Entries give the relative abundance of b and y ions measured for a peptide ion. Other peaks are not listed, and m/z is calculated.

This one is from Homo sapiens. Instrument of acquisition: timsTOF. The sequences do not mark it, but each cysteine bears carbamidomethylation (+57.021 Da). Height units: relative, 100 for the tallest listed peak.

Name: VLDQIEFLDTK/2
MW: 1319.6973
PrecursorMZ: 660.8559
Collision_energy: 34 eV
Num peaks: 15
328.187 68 b3
363.187 86 y3
456.245 96 b4
476.271 49 y4
569.329 81 b5
623.340 44 y5
698.372 29 b6
752.383 100 y6
845.440 20 b7
865.467 35 y7
958.524 22 b8
993.525 36 y8
1073.551 34 b9
1108.552 64 y9
1221.636 29 y10

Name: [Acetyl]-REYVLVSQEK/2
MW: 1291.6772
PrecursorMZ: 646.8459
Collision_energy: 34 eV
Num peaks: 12
276.155 83 y2
328.162 28 b2
491.225 65 b3
491.246 24 y4
590.293 74 b4
590.314 28 y5
703.377 48 b5
703.398 47 y6
802.446 78 b6
802.467 100 y7
965.530 74 y8
1017.536 21 b8

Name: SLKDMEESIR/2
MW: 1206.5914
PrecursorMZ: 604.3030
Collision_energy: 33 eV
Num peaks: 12
288.203 27 y2
329.218 23 b3
375.235 25 y3
444.245 29 b4
504.278 23 y4
633.320 30 y5
704.328 17 b6
764.361 83 y6
833.371 21 b7
879.388 89 y7
920.403 21 b8
1007.483 100 y8

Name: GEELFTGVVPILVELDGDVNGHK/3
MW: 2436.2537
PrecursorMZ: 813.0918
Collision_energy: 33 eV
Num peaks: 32
187.071 12 b2
316.114 37 b3
341.193 25 y3
429.198 65 b4
455.236 21 y4
554.305 11 y5
576.266 25 b5
648.333 18 y12++
669.331 14 y6
677.314 23 b6
726.353 5 y7
734.336 16 b7
753.402 48 y14++
802.936 17 y15++
833.404 15 b8
841.380 16 y8
852.470 18 y16++
880.981 34 y17++
931.505 100 y18++
932.472 9 b9
954.464 15 y9
1005.039 72 y19++
1061.581 32 y20++
1083.506 20 y10
1126.102 17 y21++
1142.609 23 b11
1182.575 6 y11
1255.693 13 b12
1295.659 5 y12
1408.743 8 y13
1505.796 11 y14
1604.864 14 y15

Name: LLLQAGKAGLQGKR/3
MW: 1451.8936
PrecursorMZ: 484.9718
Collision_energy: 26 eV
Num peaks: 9
227.175 39 b2
340.259 19 b3
493.299 53 y10++
557.328 42 y11++
575.851 30 b12++
613.870 100 y12++
670.412 39 y13++
724.472 11 b7
729.437 18 y7

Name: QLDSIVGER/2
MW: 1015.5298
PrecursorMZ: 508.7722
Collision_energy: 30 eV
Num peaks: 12
242.150 4 b2
304.162 4 y2
357.177 6 b3
361.183 50 y3
444.209 4 b4
460.251 76 y4
557.293 2 b5
573.336 26 y5
660.367 58 y6
775.394 100 y7
842.425 7 b8
888.479 21 y8

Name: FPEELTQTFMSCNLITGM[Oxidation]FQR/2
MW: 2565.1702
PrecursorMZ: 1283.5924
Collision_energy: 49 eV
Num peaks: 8
654.303 72 y5
717.345 46 b6
755.350 54 y6
845.404 100 b7
1093.520 79 b9
1224.561 64 b10
1311.593 59 b11
1342.624 67 y11

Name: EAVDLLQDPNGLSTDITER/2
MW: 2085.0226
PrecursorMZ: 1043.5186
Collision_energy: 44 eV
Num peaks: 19
405.209 13 y3
415.182 21 b4
528.266 32 b5
633.320 36 y5
641.350 86 b6
734.368 44 y6
769.409 34 b7
821.400 100 y7
884.436 19 b8
934.484 42 y8
991.505 17 y9
1095.532 18 b10
1105.548 13 y10
1152.553 24 b11
1202.601 15 y11
1265.637 25 b12
1317.628 17 y12
1445.687 39 y13
1558.771 22 y14

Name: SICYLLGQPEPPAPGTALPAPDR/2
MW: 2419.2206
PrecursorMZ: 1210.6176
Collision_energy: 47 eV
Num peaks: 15
387.199 60 y3
458.236 24 y4
555.289 46 y5
637.301 100 b5
668.373 34 y6
739.410 64 y7
750.385 31 b6
807.407 59 b7
935.466 46 b8
994.532 43 y10
1032.518 88 b9
1161.561 31 b10
1259.674 31 y13
1426.703 42 b13
1485.770 32 y15

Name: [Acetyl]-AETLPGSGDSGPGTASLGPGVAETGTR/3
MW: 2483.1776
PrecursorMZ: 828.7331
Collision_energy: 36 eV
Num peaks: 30
243.098 40 b2
344.145 66 b3
434.236 54 y4
444.233 45 y9++
457.229 58 b4
472.743 74 y10++
529.285 56 y11++
554.282 24 b5
563.278 36 y5
572.801 44 y12++
608.320 46 y13++
634.315 88 y6
698.336 82 b7
733.384 32 y7
735.881 67 y16++
790.405 28 y8
865.421 50 y19++
887.458 63 y9
893.932 65 y20++
937.448 34 y21++
944.480 89 y10
965.959 33 y22++
1014.437 58 b11
1014.485 100 y23++
1057.564 37 y11
1071.027 41 y24++
1121.551 25 y25++
1144.596 36 y12
1215.633 20 y13
1470.755 19 y16